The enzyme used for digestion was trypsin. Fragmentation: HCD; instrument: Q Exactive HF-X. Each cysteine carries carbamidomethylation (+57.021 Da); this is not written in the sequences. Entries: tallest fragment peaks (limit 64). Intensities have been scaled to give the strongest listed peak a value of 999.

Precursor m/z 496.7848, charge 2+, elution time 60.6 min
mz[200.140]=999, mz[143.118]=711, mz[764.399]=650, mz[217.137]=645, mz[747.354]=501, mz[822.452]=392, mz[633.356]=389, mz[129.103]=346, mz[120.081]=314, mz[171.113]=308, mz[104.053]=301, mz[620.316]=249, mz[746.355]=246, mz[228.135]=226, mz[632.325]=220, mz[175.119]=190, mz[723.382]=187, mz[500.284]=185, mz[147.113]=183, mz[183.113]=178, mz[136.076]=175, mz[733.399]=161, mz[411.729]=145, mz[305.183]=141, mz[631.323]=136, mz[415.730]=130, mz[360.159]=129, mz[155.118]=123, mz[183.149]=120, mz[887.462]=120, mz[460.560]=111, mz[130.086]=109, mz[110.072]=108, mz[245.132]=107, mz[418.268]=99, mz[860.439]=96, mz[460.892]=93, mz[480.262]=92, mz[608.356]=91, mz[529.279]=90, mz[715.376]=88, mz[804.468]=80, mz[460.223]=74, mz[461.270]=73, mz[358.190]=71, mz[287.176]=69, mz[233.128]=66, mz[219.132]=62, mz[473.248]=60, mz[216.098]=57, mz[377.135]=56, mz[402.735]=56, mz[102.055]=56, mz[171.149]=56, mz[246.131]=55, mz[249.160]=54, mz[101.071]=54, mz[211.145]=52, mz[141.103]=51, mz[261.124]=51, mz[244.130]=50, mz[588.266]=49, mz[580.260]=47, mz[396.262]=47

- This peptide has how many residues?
  8 residues in total.

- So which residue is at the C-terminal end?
  Lysine, K.

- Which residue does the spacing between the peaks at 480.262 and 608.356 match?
  Measured gap 128.094 versus residue mass 128.095: a match to lysine (K).

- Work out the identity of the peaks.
  120.081: F immonium; 129.103: y1-H2O; 130.086: y1-NH3; 143.118: a2; 147.113: y1; 171.113: b2; 411.729: y6²⁺; 480.262: y3; 529.279: internal VDKW; 608.356: y4; 723.382: y5; 822.452: y6

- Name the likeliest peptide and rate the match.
  AVVDKWFK
Certainty: 99%
Likely also present: MIDMPVER [z=2] - 175.119: y1; 245.132: b2; 360.159: b3; 500.284: y4; 631.323: y5; 746.355: y6